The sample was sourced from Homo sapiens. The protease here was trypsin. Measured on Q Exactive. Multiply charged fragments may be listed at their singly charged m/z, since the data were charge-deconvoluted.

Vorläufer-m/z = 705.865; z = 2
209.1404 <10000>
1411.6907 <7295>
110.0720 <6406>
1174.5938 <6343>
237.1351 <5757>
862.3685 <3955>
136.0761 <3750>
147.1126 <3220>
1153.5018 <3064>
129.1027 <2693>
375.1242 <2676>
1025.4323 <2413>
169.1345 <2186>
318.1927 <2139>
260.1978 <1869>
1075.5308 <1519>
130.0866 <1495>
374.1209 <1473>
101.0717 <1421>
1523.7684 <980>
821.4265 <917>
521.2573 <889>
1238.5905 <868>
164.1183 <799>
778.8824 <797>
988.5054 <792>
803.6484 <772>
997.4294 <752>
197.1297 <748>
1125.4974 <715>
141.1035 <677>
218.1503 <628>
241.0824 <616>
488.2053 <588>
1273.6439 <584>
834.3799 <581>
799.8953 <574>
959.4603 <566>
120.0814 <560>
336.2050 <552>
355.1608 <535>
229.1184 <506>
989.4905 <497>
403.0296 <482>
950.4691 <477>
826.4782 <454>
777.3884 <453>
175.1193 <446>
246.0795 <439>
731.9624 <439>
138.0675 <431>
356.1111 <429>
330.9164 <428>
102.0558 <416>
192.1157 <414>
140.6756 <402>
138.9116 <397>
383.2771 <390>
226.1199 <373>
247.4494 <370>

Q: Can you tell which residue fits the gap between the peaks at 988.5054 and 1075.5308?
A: The gap amounts to 87.0254; the matching residue is serine (S) at residue mass 87.0320.

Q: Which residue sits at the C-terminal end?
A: The residue is lysine (K).

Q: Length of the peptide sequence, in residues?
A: Its length is 13 residues.

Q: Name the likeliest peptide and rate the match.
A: HVVSPEQIATSDK, high

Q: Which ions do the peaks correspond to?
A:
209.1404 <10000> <a2>
1411.6907 <7295> <n/a>
110.0720 <6406> <H immonium>
1174.5938 <6343> <y11>
237.1351 <5757> <b2>
862.3685 <3955> <n/a>
136.0761 <3750> <n/a>
147.1126 <3220> <y1>
1153.5018 <3064> <n/a>
129.1027 <2693> <y1-H2O>
375.1242 <2676> <n/a>
1025.4323 <2413> <n/a>
169.1345 <2186> <n/a>
318.1927 <2139> <b3-H2O>
260.1978 <1869> <n/a>
1075.5308 <1519> <y10>
130.0866 <1495> <y1-NH3>
374.1209 <1473> <n/a>
101.0717 <1421> <Q immonium>
1523.7684 <980> <n/a>
821.4265 <917> <n/a>
521.2573 <889> <y5>
1238.5905 <868> <n/a>
164.1183 <799> <n/a>
778.8824 <797> <n/a>
988.5054 <792> <y9>
803.6484 <772> <n/a>
997.4294 <752> <n/a>
197.1297 <748> <n/a>
1125.4974 <715> <n/a>
141.1035 <677> <n/a>
218.1503 <628> <n/a>
241.0824 <616> <n/a>
488.2053 <588> <n/a>
1273.6439 <584> <n/a>
834.3799 <581> <n/a>
799.8953 <574> <n/a>
959.4603 <566> <n/a>
120.0814 <560> <n/a>
336.2050 <552> <b3>
355.1608 <535> <internal PEQ>
229.1184 <506> <n/a>
989.4905 <497> <n/a>
403.0296 <482> <n/a>
950.4691 <477> <n/a>
826.4782 <454> <n/a>
777.3884 <453> <b7>
175.1193 <446> <n/a>
246.0795 <439> <n/a>
731.9624 <439> <n/a>
138.0675 <431> <n/a>
356.1111 <429> <n/a>
330.9164 <428> <n/a>
102.0558 <416> <E immonium>
192.1157 <414> <n/a>
140.6756 <402> <n/a>
138.9116 <397> <n/a>
383.2771 <390> <n/a>
226.1199 <373> <n/a>
247.4494 <370> <n/a>